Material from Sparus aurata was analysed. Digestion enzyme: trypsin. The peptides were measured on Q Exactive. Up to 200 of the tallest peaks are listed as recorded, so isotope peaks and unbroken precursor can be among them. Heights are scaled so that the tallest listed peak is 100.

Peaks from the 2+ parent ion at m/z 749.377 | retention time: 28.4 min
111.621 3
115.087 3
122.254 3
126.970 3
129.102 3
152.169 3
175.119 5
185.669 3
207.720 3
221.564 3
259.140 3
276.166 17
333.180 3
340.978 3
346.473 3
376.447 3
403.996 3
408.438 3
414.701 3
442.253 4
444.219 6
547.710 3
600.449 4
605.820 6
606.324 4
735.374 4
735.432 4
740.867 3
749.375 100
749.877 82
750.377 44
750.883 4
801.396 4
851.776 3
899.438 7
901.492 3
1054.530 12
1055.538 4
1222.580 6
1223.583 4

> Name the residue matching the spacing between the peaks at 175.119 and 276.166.
The step is 101.047; threonine (T) has residue mass 101.048 and matches it.

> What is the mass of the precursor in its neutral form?
Evaluating 2 × (m/z − 1.00728) gives 1496.739 Da.

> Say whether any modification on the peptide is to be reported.
No, none.

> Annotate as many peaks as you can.
y1 +R 175.119, y2 +T 276.166, y7 801.396, y10 +PGV 1054.530, y11++ +R 605.820, b4 444.219, b8++ 414.701, b9 +A 899.438, b12 +PPE 1222.580, y2-NH3 259.140, precursor-NH3++ 740.867, precursor++ 749.375, y11++ isotope 606.324, precursor++ isotope 749.877, precursor++ 2nd isotope 750.377, precursor++ 3rd isotope 750.883, y10 isotope 1055.538, b12 isotope 1223.583

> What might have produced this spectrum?
ATDRPGVMAPPETR
Confidence: 0.99

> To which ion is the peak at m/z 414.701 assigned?
mz=414.701; ion=b8++; description=the first 8 residues (ATDRPGVM), charge 2+

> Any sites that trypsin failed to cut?
There are none.